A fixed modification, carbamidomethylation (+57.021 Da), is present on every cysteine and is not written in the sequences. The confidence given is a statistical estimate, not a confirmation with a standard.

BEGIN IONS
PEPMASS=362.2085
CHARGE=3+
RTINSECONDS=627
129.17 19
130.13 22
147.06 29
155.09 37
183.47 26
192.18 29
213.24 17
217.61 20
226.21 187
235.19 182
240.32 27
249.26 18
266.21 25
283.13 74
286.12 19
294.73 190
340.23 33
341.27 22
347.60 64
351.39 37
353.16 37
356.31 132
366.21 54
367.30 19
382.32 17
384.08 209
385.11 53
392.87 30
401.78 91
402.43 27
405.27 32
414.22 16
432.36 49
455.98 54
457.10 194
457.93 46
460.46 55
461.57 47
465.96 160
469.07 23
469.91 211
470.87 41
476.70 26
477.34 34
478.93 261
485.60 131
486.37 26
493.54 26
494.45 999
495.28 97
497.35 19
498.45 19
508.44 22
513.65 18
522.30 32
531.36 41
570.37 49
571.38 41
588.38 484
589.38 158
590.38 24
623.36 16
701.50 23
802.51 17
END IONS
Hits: {"PGQTIGVREK": "99%"}
Mods: none
Calculated monoisotopic mass: 1083.6037 Da
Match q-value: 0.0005
Protein match: Small ribosomal subunit protein uS4 (rpsD, P21466)
Observed mass: 1083.604 Da
Peak labels:
y1 147.06
y3 432.36
y4 531.36
y5 588.38
y5²⁺ 294.73
y6 701.50
y6²⁺ 351.39
y7 802.51
y7²⁺ 401.78
y8²⁺ 465.96
y9²⁺ 494.45
b2 155.09
b3 283.13
b4 384.08
b5 497.35
b8²⁺ 405.27
b9²⁺ 469.91
b4-H2O 366.21
y8-H2O²⁺ or y8-NH3²⁺ 457.10
y9-H2O²⁺ or y9-NH3²⁺ 485.60
b4-H2O+i 367.30
b4+i 385.11
y5+i 589.38

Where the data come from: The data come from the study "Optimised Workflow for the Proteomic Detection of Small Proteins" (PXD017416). Material from Bacillus subtilis subsp. subtilis str. 168 was analysed. Sample details: strain: 168 trp+; material: cells (intracellular proteins); extract: Lys-C digest; method: LTQ Orbitrap Elite, CID. The data were collected using CID fragmentation. MS2 resolution: low (0.5 m/z tolerance).